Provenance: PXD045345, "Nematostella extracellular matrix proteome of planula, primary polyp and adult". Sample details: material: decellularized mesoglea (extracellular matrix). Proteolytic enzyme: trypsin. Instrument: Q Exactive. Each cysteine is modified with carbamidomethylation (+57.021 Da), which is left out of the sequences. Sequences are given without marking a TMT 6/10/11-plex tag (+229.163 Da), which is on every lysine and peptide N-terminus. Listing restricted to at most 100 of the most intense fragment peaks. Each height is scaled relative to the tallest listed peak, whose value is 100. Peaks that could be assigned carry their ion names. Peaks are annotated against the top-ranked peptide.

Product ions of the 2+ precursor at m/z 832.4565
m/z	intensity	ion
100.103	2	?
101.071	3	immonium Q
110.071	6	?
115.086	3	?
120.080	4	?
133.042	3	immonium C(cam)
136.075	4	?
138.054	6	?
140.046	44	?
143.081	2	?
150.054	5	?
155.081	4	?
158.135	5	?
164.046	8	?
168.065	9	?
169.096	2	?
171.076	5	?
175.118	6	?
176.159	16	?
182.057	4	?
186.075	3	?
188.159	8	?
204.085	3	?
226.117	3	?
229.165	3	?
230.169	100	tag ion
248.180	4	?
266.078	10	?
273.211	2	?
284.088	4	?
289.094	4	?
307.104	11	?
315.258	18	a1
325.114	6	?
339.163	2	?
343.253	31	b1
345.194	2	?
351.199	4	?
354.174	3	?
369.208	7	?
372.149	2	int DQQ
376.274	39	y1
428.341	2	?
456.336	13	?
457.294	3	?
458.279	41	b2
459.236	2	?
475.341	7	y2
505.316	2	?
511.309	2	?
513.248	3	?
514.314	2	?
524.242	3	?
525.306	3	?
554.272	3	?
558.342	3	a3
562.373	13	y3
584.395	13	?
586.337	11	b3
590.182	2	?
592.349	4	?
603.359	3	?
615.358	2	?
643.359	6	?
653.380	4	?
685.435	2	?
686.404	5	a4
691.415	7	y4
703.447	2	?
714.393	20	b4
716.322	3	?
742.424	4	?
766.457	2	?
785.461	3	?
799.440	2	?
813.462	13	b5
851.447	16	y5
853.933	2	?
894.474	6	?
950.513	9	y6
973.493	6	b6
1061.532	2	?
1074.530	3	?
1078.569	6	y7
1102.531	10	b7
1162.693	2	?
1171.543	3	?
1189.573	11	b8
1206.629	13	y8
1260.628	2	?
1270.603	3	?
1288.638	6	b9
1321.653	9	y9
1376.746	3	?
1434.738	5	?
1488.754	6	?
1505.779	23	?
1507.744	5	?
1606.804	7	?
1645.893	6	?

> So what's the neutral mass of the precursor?
1662.898 Da, calculated as (m/z − 1.00728) × 2.

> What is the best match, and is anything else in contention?
LDQQVCESVK
Certainty: confident, 99%
Also possible: -

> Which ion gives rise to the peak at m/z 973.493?
m/z 973.493, ion b6, the first 6 residues (LDQQVC), charge 1+.

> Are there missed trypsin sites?
Missed cleavages: none.